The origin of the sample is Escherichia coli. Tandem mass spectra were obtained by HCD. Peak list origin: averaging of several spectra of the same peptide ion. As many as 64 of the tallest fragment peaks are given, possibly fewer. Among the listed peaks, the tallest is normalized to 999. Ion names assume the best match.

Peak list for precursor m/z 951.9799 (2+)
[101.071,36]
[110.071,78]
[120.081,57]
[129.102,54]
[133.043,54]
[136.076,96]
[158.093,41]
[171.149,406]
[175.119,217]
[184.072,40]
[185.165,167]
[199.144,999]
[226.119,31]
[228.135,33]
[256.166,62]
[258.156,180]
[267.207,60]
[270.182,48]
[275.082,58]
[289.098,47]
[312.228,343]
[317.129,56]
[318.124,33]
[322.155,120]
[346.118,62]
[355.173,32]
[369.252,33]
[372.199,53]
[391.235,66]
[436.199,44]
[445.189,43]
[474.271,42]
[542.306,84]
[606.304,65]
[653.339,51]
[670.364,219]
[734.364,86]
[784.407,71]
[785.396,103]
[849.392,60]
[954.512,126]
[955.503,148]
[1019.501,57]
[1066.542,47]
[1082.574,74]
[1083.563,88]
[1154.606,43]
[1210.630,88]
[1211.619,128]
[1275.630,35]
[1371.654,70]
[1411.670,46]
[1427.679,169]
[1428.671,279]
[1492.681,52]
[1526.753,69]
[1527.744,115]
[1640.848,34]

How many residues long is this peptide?
18 amino acid residues.

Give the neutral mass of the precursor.
By the relation M = (m/z − 1.00728) × 2, M is 1901.945 Da.

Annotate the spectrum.
175.119 y1+ +R | 322.155 y2+ +M[+15.9949] | 436.199 y3+ +N | 606.304 y5+ +GL | 734.364 y6+ +Q | 849.392 y7+ +N[+0.9840] | 1019.501 y9+ +GL | 1275.630 y12+ +GAQ | 1492.681 y14+ +GC[+57.0215] | 199.144 b2+ +VV | 312.228 b3+ +I | 158.093 y1-NH3+ | 258.156 y2-CH4SO+ | 372.199 y3-CH4SO+ | 542.306 y5-CH4SO+ | 670.364 y6-CH4SO+ | 785.396 y7-CH4SO+ | 955.503 y9-CH4SO+ | 1083.563 y10-CH4SO+ | 1154.606 y11-CH4SO+ | 1211.619 y12-CH4SO+ | 1371.654 y13-CH4SO+ | 1428.671 y14-CH4SO+ | 1527.744 y15-CH4SO+ | 171.149 a2+ | 228.135 LN internal | 270.182 IVG internal | 275.082 GC[+57.0215]G internal | 289.098 C[+57.0215]GA internal | 317.129 VGC[+57.0215] internal | 346.118 GC[+57.0215]GA internal | 369.252 VIVG internal | 101.071 immonium Q | 133.043 immonium C(cam)

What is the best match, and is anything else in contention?
VVIVGC[+57.0215]GAQGLN[+0.9840]QGLNM[+15.9949]R (very strong, 98%)

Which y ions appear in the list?
y1, y2, y3, y5, y6, y7, y9, y12 and y14.